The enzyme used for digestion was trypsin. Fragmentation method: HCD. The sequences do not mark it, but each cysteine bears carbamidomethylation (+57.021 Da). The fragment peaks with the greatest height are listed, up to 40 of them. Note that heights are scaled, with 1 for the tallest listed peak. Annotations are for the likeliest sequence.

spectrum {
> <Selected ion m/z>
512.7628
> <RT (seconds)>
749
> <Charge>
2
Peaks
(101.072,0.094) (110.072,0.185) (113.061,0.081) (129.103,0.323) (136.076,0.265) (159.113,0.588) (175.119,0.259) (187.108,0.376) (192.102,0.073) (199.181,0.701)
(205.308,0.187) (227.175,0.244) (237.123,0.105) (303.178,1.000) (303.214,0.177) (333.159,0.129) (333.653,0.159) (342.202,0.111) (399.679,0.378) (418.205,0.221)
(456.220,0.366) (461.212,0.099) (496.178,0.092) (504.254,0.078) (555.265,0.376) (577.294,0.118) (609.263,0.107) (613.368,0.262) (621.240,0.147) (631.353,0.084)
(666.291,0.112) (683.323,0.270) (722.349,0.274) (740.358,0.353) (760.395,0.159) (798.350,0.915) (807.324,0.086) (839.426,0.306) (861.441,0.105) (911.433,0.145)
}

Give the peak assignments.
m/z 175.119: y1
m/z 303.178: y2
m/z 418.205: y3
m/z 555.265: y4
m/z 683.323: y5
m/z 798.350: y6
m/z 399.679: y6 2+
m/z 911.433: y7
m/z 456.220: y7 2+
m/z 227.175: b2
m/z 342.202: b3
m/z 722.349: b6
m/z 666.291: y5-NH3
m/z 333.159: y5-H2O 2+
m/z 333.653: y5-NH3 2+
m/z 199.181: a2
m/z 504.254: precursor-NH3 2+
m/z 496.178: internal DQHD
m/z 101.072: Imm-Q
m/z 110.072: Imm-H

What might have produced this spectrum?
LLDQHDQR - 0.99